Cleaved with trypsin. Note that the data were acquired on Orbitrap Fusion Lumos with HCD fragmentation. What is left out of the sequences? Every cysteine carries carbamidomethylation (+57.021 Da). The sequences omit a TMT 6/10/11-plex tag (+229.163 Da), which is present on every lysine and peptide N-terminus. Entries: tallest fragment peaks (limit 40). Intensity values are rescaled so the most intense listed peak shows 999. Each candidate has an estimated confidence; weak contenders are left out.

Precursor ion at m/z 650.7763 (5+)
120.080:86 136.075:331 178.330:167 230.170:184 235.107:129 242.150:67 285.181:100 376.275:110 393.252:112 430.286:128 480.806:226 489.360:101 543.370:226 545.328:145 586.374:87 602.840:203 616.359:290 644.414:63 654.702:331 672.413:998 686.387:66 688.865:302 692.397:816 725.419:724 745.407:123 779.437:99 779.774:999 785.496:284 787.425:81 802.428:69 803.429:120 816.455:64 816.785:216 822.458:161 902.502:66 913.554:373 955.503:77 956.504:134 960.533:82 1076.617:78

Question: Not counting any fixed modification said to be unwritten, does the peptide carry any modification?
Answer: No modification to report.

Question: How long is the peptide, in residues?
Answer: 22 residues in total.

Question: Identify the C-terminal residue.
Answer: K = lysine.

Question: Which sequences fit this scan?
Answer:
  TVLELQYVLDKLGDDEVRTDLK: 99%

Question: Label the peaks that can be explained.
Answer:
136.075	imm Y
230.170	intact tag
242.150	internal LQ
376.275	y1+
430.286	b2+
480.806	y6++
489.360	y2+
543.370	b3+
545.328	y7++
586.374	y3-H2O+
602.840	y8++
616.359	y12+++
644.414	a4+
654.702	y13+++
672.413	b4+
688.865	y10++
692.397	y14+++
725.419	y15+++
745.407	y11++
779.774	y16+++
785.496	b5+
822.458	y17+++
913.554	b6+
1076.617	b7+

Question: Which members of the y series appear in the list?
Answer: y1, y2, y6, y7, y8, y10, y11, y12, y13, y14, y15, y16 and y17.

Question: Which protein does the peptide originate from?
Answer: Caprin-1 (CAPRIN1, Q14444), residues 148 to 169.

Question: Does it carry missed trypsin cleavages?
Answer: Cleavage did not occur after K11 and R18; the total is 2.